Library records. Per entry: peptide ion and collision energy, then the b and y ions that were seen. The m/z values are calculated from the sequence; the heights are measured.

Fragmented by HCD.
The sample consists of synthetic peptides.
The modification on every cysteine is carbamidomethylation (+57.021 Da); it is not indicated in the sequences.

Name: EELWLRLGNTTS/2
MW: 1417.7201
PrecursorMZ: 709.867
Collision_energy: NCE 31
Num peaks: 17
106.0499 3 y1
207.0975 30 y2
259.0925 100 b2
308.1452 4 y3
372.1765 36 b3
524.2827 4 y9++
558.2559 10 b4
671.3399 7 b5
748.3948 53 y7
827.4410 20 b6
861.4789 81 y8
940.5251 11 b7
997.5466 10 b8
1047.5582 72 y9
1111.5895 22 b9
1160.6422 28 y10
1212.6372 16 b10

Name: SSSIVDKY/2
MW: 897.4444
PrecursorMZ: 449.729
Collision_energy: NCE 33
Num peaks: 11
175.0713 51 b2
182.0812 38 y1
262.1034 10 b3
310.1761 71 y2
319.1814 5 y5++
375.1874 2 b4
425.2031 62 y3
524.2715 100 y4
637.3555 21 y5
724.3876 32 y6
811.4196 7 y7

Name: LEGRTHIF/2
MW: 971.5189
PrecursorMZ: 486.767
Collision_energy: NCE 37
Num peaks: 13
166.0863 10 y1
243.1339 6 b2
279.1703 6 y2
347.6852 22 b6++
365.7034 2 y6++
404.2272 3 b7++
416.2292 2 y3
456.2565 7 b4
557.3042 6 b5
694.3631 100 b6
730.3995 26 y6
807.4471 2 b7
859.4421 30 y7

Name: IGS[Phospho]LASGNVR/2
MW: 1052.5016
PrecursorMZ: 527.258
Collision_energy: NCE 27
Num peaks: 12
171.1128 11 b2
175.1190 6 y1
274.1874 3 y2
302.1641 3 y6++
338.1112 10 b3
388.2303 2 y3
445.2518 22 y4
532.2838 83 y5
603.3209 100 y6
716.4050 16 y7
883.4033 9 y8
940.4248 18 y9

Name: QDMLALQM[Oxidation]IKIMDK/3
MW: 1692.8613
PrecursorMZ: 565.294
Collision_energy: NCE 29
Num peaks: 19
147.1128 42 y1
244.0928 23 b2
262.1397 13 y2
393.1802 9 y3
506.2643 6 y4
511.7723 28 y8++
568.3143 41 y9++
603.8329 100 y10++
634.3593 19 y5
651.3514 9 b11++
660.3749 39 y11++
716.8717 9 b12++
725.8951 28 y12++
747.4433 20 y6
774.3851 7 b13++
783.4086 20 y13++
894.4787 29 y7
1022.5373 7 y8
1060.5166 6 b9

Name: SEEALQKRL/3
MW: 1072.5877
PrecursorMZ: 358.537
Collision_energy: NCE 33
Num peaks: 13
132.1019 7 y1
217.0819 16 b2
272.6819 7 y4++
288.2030 20 y2
329.2239 19 y5++
346.1245 4 b3
364.7425 14 y6++
416.2980 49 y3
429.2638 4 y7++
544.3566 100 y4
657.4406 39 y5
728.4777 27 y6
857.5203 5 y7

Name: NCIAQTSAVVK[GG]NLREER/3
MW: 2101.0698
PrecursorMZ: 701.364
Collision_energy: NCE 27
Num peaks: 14
175.1190 3 y1
275.0808 25 b2
304.1616 2 y2
388.1649 13 b3
459.2020 3 b4
628.8571 2 y9++
664.3757 3 y10++
700.8512 11 b12++
707.8917 12 y11++
758.4155 25 y12++
822.4448 33 y13++
857.9634 100 y14++
914.5054 58 y15++
994.5208 2 y16++

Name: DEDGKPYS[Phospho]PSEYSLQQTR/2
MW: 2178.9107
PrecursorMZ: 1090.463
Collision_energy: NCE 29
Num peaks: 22
175.1190 12 y1
245.0768 20 b2
276.1666 5 y2
360.1038 13 b3
404.2252 13 y3
417.1252 23 b4
532.2838 17 y4
545.2202 41 b5
642.2729 7 b6
645.3679 6 y5
732.3999 18 y6
805.3363 14 b7
818.3561 29 y13++
882.4036 6 y14++
895.4632 27 y7
910.9144 41 y15++
968.4279 12 y16++
1032.9491 52 y17++
1208.5906 100 y10
1285.4620 5 b11
1375.5890 9 y11
1635.7051 41 y13